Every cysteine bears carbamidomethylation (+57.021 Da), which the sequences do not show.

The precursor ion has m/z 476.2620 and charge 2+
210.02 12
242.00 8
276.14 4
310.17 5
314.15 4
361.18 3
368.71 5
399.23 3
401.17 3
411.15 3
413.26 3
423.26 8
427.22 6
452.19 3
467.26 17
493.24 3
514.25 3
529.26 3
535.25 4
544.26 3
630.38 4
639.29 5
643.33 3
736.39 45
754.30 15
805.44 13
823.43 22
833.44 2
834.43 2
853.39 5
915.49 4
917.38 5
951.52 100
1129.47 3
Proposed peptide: KSPTDLYK
P(correct): 0.90
Modified residues: none; Chemical formula: C43H70N10O14; Mass error: +2.3 ppm; Share of listed intensity explained: 32%; Backbone bonds with an ion: 3 of 7; From protein: DNA topoisomerase 2 (top2a.L, Q6INT0); Location: 1151-1158; Observed mass: 950.509 Da
Peak annotations: 401.17 (internal-SPTD) | 423.26 (y3+) | 427.22 (internal-PTDL) | 467.26 (prec-H2O++) | 529.26 (b5+) | 736.39 (y6+) | 823.43 (y7+)

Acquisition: Species: Xenopus laevis. Recorded for this sample: material: chromatin immunoprecipitate from sperm nuclei replicated in egg extract; extract: formaldehyde cross-linked chromatin immunoprecipitation, in-gel tryptic digest. For digestion, trypsin was used. Run on TripleTOF 4600.